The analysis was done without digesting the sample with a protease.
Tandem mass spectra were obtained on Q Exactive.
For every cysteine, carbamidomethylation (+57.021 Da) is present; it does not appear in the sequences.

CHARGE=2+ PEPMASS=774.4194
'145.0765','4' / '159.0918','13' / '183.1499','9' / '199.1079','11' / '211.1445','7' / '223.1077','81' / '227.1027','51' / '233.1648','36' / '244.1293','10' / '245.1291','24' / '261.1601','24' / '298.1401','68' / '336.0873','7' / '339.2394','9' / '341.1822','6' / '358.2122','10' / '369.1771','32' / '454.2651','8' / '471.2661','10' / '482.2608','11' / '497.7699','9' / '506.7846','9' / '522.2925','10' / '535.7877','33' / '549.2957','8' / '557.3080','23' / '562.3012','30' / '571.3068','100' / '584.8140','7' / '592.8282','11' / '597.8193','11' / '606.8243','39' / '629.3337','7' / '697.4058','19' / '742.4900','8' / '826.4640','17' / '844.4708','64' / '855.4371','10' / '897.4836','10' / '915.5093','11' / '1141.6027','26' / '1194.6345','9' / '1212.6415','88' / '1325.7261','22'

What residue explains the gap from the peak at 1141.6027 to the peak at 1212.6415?
The gap is 71.0388, which matches alanine (A), residue mass 71.0371.

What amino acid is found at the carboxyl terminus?
Glycine, symbol G.

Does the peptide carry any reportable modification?
No, none.

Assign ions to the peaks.
mz,ion
223.1077,y2
245.1291,b2
358.2122,b3
844.4708,b7
471.2661,b8 2+
535.7877,b9 2+
1141.6027,b10
571.3068,b10 2+
1212.6415,b11
606.8243,b11 2+
1325.7261,b12
826.4640,b7-H2O
562.3012,b10-H2O 2+
1194.6345,b11-H2O
597.8193,b11-H2O 2+
183.1499,int PI-CO
199.1079,int PE-CO
211.1445,int PI
227.1027,int PE
233.1648,int LF-CO
261.1601,int LF
298.1401,int APE
339.2394,int PIK
369.1771,int APEA
482.2608,int PEAAL
629.3337,int PEAALF
697.4058,int PIKWTA
159.0918,W immonium

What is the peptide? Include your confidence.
{"FPIKWTAPEAALFG": "99%"}

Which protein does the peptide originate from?
Tyrosine-protein kinase Fgr (Fgr, P14234, Mus musculus), residues 408 to 421.

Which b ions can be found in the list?
b2, b3, b7, b8, b9, b10, b11 and b12.

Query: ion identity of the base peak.
The peak at m/z 571.3068 is the ion b10 2+, which here means the first 10 residues (FPIKWTAPEA), charge 2+.